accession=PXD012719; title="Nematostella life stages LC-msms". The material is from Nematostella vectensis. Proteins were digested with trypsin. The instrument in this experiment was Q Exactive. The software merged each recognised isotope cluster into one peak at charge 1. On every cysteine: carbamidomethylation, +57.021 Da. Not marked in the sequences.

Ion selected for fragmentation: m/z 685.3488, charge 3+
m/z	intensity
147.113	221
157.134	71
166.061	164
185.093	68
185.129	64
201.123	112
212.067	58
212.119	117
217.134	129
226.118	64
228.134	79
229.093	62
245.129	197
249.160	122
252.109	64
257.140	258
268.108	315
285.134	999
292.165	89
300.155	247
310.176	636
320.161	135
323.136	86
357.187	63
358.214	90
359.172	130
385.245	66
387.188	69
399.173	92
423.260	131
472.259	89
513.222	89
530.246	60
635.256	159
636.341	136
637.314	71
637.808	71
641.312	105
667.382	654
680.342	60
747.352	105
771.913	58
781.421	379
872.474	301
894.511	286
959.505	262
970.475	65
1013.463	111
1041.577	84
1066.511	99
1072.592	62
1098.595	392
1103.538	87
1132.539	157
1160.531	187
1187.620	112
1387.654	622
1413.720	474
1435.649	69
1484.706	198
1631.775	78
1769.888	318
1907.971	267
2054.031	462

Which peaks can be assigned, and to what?
147.113 (y1); 310.176 (y2); 423.260 (y3); 667.382 (y5); 781.421 (y6); 894.511 (y7); 1041.577 (y8); 1098.595 (y9); 1413.720 (y12); 1769.888 (y15); 285.134 (b2); 399.173 (b3); 513.222 (b4); 641.312 (b5); 1013.463 (b9); 1160.531 (b10); 637.314 (b11^2); 1387.654 (b12); 1484.706 (b13); 1631.775 (b14); 292.165 (y2-H2O); 257.140 (a2); 1132.539 (a10); 2054.031 (parent); 185.093 (PS internal); 217.134 (PF-CO internal); 228.134 (LN internal); 229.093 (NN internal); 245.129 (PF internal); 252.109 (HN internal); 357.187 (NNK internal); 358.214 (PFI internal); 359.172 (NPF internal)

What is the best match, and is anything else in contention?
* FHNNKPSMGFLNPFIYK 99%